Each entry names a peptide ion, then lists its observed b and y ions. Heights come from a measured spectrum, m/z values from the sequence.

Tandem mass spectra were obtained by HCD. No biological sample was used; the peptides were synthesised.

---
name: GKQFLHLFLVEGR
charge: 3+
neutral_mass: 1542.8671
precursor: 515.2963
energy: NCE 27
mass: [175.119, 186.124, 232.140, 314.182, 356.200, 361.183, 412.742, 460.251, 461.251, 485.777, 486.277, 542.819, 573.336, 574.335, 615.853, 656.874, 679.883, 711.394, 720.404, 833.488]
relInt: [34, 56, 23, 13, 54, 19, 44, 64, 15, 37, 56, 32, 52, 28, 54, 17, 100, 28, 69, 24]
annotation: ["y1", "b2", "y2", "b3", "b6^2", "y3", "b7^2", "y4", "b4", "y8^2", "b8^2", "b9^2", "y5", "b5", "y10^2", "b11^2", "y11^2", "b6", "y6", "y7"]

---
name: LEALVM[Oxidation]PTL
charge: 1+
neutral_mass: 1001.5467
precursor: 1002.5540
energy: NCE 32
mass: [233.150, 243.134, 314.171, 330.202, 427.255, 477.238, 526.324, 576.306, 673.359, 871.459]
relInt: [12, 24, 100, 82, 38, 79, 29, 4, 20, 2]
annotation: ["y2", "b2", "b3", "y3", "b4", "y4", "b5", "y5", "b6", "b8"]

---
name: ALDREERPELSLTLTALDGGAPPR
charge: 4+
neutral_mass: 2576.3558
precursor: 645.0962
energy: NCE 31
mass: [175.119, 185.116, 185.128, 272.172, 300.155, 369.224, 391.711, 440.262, 497.283, 504.267, 534.296, 548.773, 554.305, 575.644, 585.299, 605.315, 637.018, 648.831, 669.331, 705.373, 714.342, 755.897, 782.416, 812.439, 853.453, 854.467, 862.963, 870.443, 898.481, 954.500, 955.023, 1012.537, 1069.558, 1105.077]
relInt: [13, 6, 4, 6, 7, 65, 2, 13, 32, 3, 1, 3, 88, 6, 3, 4, 1, 9, 100, 29, 2, 61, 21, 40, 8, 52, 44, 3, 84, 4, 6, 7, 4, 2]
annotation: ["y1", "y3^2", "b2", "y2", "b3", "y3", "y8^2", "y4", "y5", "b13^3", "y11^2", "b9^2", "y6", "b15^3", "b5", "b10^2", "b17^3", "b11^2", "y7", "b12^2", "b6", "b13^2", "y8", "b14^2", "y9", "y17^2", "b15^2", "b7", "b16^2", "y10", "b17^2", "b18^2", "b20^2", "b21^2"]

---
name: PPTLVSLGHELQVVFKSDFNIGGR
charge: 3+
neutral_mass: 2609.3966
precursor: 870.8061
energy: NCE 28
mass: [289.162, 409.245, 516.280, 572.822, 636.851, 663.357, 686.385, 735.919, 865.416, 951.995, 993.511, 1008.537, 1031.552, 1052.053, 1101.587, 1140.580, 1208.653, 1239.648, 1272.695, 1338.716]
relInt: [13, 16, 48, 21, 100, 33, 77, 23, 78, 19, 38, 11, 12, 34, 17, 63, 20, 31, 11, 12]
annotation: ["y3", "b4", "b10^2", "b11^2", "b12^2", "y6", "b13^2", "b14^2", "y8", "y17^2", "y9", "y18^2", "b10", "y19^2", "y20^2", "y10", "y22^2", "y11", "b12", "y12"]

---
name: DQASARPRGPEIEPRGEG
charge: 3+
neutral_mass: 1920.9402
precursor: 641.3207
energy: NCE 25
mass: [244.093, 315.130, 441.731, 470.241, 515.257, 583.289, 629.300, 647.331, 704.352, 752.879, 757.384]
relInt: [16, 6, 11, 5, 64, 17, 6, 16, 100, 6, 10]
annotation: ["b2", "b3", "b8^2", "b9^2", "y5", "b11^2", "b6", "y12^2", "b13^2", "b14^2", "y7"]

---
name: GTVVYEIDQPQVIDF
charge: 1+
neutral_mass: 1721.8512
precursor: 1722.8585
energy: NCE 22
mass: [520.277, 649.319, 718.377, 762.403, 846.436, 877.430, 961.463, 1005.489, 1074.547, 1203.589, 1230.600, 1329.668, 1366.652, 1442.753, 1557.780]
relInt: [4, 10, 100, 16, 18, 13, 14, 70, 10, 3, 14, 49, 4, 43, 12]
annotation: ["b5", "b6", "y6", "b7", "y7", "b8", "y8", "b9", "y9", "y10", "b11", "b12", "y11", "b13", "b14"]

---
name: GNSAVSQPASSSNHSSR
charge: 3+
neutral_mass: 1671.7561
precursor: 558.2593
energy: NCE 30
mass: [172.072, 259.104, 262.151, 330.141, 349.183, 429.209, 431.194, 466.713, 515.239, 516.241, 579.268, 622.784, 672.319, 707.837, 751.353, 774.349, 861.381, 932.418, 1029.471]
relInt: [17, 9, 3, 6, 3, 3, 3, 4, 100, 10, 4, 43, 29, 9, 10, 7, 11, 5, 54]
annotation: ["b2", "b3", "y2", "b4", "y3", "b5", "y8^2", "y9^2", "y10^2", "b6", "y11^2", "y12^2", "y13^2", "y14^2", "y15^2", "y7", "y8", "y9", "y10"]

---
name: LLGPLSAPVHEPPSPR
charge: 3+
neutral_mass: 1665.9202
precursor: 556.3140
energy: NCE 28
mass: [175.119, 227.175, 272.172, 277.158, 284.197, 381.250, 410.209, 456.257, 508.270, 543.788, 553.309, 587.304, 643.846, 682.352, 692.373, 720.883, 777.425, 819.411, 1015.532, 1086.569]
relInt: [3, 29, 1, 4, 4, 1, 5, 2, 16, 9, 23, 27, 13, 5, 17, 100, 12, 3, 9, 1]
annotation: ["y1", "b2", "y2", "y5^2", "b3", "b4", "y7^2", "y4", "y9^2", "y10^2", "y5", "y11^2", "y12^2", "y6", "y13^2", "y14^2", "y15^2", "y7", "y9", "y10"]

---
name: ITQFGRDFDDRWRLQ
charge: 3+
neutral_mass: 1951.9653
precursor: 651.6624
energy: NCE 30
mass: [147.076, 215.139, 260.160, 343.198, 379.725, 437.238, 494.752, 568.286, 602.341, 625.799, 676.323, 758.442, 805.895, 818.416, 920.448, 1080.511, 1195.538]
relInt: [8, 3, 1, 1, 17, 100, 1, 22, 3, 1, 1, 1, 1, 11, 1, 27, 2]
annotation: ["y1", "b2", "y2", "b3", "y5^2", "y6^2", "y7^2", "y8^2", "y4", "y9^2", "b11^2", "y5", "y12^2", "b7", "y14^2", "b9", "b10"]